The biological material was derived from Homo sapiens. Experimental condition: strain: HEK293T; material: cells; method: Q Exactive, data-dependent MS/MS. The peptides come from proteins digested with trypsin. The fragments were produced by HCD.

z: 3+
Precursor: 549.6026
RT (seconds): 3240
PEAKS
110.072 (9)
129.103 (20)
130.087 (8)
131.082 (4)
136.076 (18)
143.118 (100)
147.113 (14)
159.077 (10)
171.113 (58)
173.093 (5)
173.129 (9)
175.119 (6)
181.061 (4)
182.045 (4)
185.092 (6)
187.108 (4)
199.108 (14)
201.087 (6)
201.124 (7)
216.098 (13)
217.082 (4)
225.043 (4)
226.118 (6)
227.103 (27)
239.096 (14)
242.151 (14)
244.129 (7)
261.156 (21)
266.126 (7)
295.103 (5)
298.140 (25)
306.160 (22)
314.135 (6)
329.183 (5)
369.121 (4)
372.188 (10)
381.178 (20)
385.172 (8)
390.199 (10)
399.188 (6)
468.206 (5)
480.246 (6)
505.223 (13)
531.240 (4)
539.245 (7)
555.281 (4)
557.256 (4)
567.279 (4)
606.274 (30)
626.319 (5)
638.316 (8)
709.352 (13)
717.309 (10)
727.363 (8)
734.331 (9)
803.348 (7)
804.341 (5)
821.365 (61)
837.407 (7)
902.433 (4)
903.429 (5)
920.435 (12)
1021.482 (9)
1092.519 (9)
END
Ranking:
1. AVASPEATVSQTDENK (high)
Mass error: +3.9 ppm
Cleavages seen: 13 of 15
Measured neutral mass: 1645.786 Da
Order not shown by the fragments: A1-V2, P5-E6
Peak identities:
m/z 147.113: y(1)
m/z 261.156: y(2)
m/z 131.082: y(2)++
m/z 390.199: y(3)
m/z 505.223: y(4)
m/z 606.274: y(5)
m/z 734.331: y(6)
m/z 821.365: y(7)
m/z 920.435: y(8)
m/z 1021.482: y(9)
m/z 1092.519: y(10)
m/z 171.113: b(2)
m/z 242.151: b(3)
m/z 329.183: b(4)
m/z 555.281: b(6)
m/z 626.319: b(7)
m/z 727.363: b(8)
m/z 129.103: y(1)-H2O
m/z 130.087: y(1)-NH3
m/z 244.129: y(2)-NH3
m/z 372.188: y(3)-H2O
m/z 717.309: y(6)-NH3
m/z 803.348: y(7)-H2O
m/z 804.341: y(7)-NH3
m/z 709.352: b(8)-H2O
m/z 143.118: a(2)
m/z 159.077: int AS
m/z 173.093: int AT
m/z 173.129: int TV-CO
m/z 185.092: int SP
m/z 187.108: int VS
m/z 199.108: int PE-CO
m/z 201.087: int EA
m/z 201.124: int TV
m/z 216.098: int SQ
m/z 217.082: int TD
m/z 227.103: int PE
m/z 298.140: int PEA
m/z 314.135: int SPE
m/z 385.172: int ASPE
m/z 399.188: int PEAT